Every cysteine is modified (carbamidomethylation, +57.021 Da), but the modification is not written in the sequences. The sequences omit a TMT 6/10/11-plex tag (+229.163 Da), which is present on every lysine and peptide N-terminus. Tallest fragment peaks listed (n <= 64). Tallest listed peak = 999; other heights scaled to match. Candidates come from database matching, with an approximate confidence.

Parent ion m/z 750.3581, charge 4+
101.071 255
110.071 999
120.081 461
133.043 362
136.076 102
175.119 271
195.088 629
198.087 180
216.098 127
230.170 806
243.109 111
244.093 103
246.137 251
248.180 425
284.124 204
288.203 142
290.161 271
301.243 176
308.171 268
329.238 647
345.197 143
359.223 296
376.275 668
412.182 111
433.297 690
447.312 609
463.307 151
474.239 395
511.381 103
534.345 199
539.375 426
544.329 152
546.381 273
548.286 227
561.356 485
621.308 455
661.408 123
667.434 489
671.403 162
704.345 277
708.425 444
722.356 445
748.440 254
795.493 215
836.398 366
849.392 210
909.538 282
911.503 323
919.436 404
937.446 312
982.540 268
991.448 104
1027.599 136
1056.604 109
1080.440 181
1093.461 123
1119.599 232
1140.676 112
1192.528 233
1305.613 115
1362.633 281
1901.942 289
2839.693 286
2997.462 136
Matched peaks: 376.275 = y1 +K, 447.312 = y2 +A, 546.381 = y3 +V, 661.408 = y4 +D, 748.440 = y5 +S, 911.503 = y6 +Y, 982.540 = y7 +A, 1119.599 = y8 +H, 1901.942 = y15, 345.197 = b1 +D, 474.239 = b2 +E, 621.308 = b3 +F, 722.356 = b4 +T, 836.398 = b5 +N, 937.446 = b6 +T, 704.345 = b4-H2O, 919.436 = b6-H2O, 1080.440 = b7-NH3, 284.124 = int. PAD, 412.182 = int. PADQ, 101.071 = immonium Q, 110.071 = immonium H, 120.081 = immonium F, 133.043 = immonium C(cam), 136.076 = immonium Y, 230.170 = cleaved tag
Interpretation: DEFTNTCPADQEIEHAYSDVAK (0.99)
Modified residues: only the fixed ones
Elemental formula: C123[13C]8H198N30[15N]2O46S
Precursor error: -1.2 ppm
Cleavages seen: 15 of 21
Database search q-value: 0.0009
Protein's organism: Homo sapiens
Stretches of unproven order: P8-E14

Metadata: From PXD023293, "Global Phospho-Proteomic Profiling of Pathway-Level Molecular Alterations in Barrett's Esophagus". Material from Homo sapiens was analysed. Sample conditions: material: esophageal biopsy; multiplexed: Barrett's esophagus, paired adjacent normal and non-Barrett's control biopsies. The enzyme used for digestion was trypsin. Which instrument? Q Exactive HF-X. Peaks come from MaxQuant's processed lists, in which most multiply charged fragments are given as 1+.